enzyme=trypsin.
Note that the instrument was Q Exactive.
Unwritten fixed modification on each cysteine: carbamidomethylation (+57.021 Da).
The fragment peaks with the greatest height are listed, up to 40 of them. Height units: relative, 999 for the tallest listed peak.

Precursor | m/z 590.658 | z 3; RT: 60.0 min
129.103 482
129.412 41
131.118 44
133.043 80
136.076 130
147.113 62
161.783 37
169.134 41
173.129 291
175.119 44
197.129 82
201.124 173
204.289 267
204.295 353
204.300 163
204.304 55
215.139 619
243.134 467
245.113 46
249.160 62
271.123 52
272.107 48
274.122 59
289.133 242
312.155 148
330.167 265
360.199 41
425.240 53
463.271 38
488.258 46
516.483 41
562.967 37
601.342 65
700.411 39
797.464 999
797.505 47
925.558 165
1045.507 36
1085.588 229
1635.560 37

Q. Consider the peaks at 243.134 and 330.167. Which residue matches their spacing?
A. The spacing of 87.033 matches serine (S), whose residue mass is 87.032.

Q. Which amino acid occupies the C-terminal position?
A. Arginine, i.e. R.

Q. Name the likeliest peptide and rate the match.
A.
#1 IESLELCKPVLQQGR (confident, 99%)

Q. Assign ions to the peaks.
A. 133.043 -> immonium C(cam); 169.134 -> int PV-CO; 173.129 -> int SL-CO; 175.119 -> y1; 197.129 -> int PV; 201.124 -> int SL; 215.139 -> a2; 243.134 -> b2; 274.122 -> int LC; 289.133 -> int CK; 312.155 -> b3-H2O; 330.167 -> b3; 360.199 -> y3; 425.240 -> b4-H2O; 488.258 -> y4; 601.342 -> y5; 700.411 -> y6; 797.464 -> y7; 925.558 -> y8; 1085.588 -> y9